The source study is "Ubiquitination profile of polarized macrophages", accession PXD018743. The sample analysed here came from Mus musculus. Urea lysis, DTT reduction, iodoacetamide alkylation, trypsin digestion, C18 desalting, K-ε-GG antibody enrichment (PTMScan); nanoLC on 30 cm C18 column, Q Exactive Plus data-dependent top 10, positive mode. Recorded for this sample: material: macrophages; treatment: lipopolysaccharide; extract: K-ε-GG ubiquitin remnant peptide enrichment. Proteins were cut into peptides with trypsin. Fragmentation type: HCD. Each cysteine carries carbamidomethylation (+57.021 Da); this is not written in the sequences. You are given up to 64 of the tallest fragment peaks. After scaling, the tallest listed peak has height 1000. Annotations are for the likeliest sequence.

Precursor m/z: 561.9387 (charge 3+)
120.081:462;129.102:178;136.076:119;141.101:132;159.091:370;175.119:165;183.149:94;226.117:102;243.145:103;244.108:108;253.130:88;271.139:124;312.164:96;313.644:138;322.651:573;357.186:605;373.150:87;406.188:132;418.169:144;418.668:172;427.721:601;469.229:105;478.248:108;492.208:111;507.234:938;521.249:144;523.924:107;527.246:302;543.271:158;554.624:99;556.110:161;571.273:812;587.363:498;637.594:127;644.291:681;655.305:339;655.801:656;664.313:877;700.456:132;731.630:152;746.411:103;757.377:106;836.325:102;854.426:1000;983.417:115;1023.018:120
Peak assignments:
159.091	immonium W
175.119	y1
244.108	internal WG
313.644	y5-H2O²⁺
322.651	y5²⁺
357.186	b2
373.150	internal WGE
406.188	y3
427.721	y7²⁺
469.229	y8-H2O²⁺
478.248	y8²⁺
507.234	y4
523.924	y12³⁺
543.271	b3
571.273	y10²⁺
644.291	y5
655.305	y11-H2O²⁺
655.801	y11-NH3²⁺
664.313	y11²⁺
757.377	y6
854.426	y7
Leading candidate: NK(+114.04)WGETPLHTACR - 99%
Elemental formula: C71H110N24O22S
Matched intensity: 69%
Bonds covered: 10 of 12
From protein: Rabankyrin-5 (Ankfy1, Q810B6)
Residues: 488-500
Protein's organism: Mus musculus
Observed mass: 1682.794 Da
Order taken from the database: G4-E5, A11-C12